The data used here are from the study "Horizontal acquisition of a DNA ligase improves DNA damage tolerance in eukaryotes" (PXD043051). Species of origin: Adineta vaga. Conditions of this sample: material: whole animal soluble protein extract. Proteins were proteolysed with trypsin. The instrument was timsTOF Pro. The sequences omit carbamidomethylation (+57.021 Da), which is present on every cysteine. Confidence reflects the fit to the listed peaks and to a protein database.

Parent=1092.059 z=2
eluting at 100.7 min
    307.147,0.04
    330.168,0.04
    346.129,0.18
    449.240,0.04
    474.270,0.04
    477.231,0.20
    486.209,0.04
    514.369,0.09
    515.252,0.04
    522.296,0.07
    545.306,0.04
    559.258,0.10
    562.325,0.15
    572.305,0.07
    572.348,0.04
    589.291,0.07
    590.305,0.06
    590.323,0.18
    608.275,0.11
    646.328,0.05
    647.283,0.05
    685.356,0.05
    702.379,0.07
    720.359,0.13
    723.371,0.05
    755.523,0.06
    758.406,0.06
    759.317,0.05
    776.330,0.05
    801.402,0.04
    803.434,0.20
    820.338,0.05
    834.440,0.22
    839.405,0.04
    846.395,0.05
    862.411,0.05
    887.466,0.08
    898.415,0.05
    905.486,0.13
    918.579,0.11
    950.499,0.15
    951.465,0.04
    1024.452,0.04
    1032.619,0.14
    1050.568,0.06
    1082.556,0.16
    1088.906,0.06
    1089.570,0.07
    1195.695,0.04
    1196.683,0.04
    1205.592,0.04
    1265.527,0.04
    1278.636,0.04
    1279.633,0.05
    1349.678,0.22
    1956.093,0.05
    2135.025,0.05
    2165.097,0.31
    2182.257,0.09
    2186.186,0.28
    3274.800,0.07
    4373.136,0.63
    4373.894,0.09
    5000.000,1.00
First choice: FSLEIMLANDVFTLDDALR, 0.99
PTMs: none; Elemental formula: C98H155N23O31S; Monoisotopic mass: 2182.0980 Da; Explained intensity: 29%; Bond coverage: 9 of 18
Fragment annotation:
| m/z | ion |
|---|---|
| 474.270 | y4 |
| 589.291 | y5 |
| 702.379 | y6 |
| 803.434 | y7 |
| 950.499 | y8 |
| 1278.636 | y11 |
| 1349.678 | y12 |
| 477.231 | b4 |
| 590.323 | b5 |
| 834.440 | b7 |
| 905.486 | b8 |
| 685.356 | y6-NH3 |
| 723.371 | y13-NH3++ |
| 572.305 | b5-H2O |
| 887.466 | b8-H2O |
| 449.240 | a4 |
| 562.325 | a5 |
| 330.168 | SLE internal |
| 1279.633 | y11 M+1 |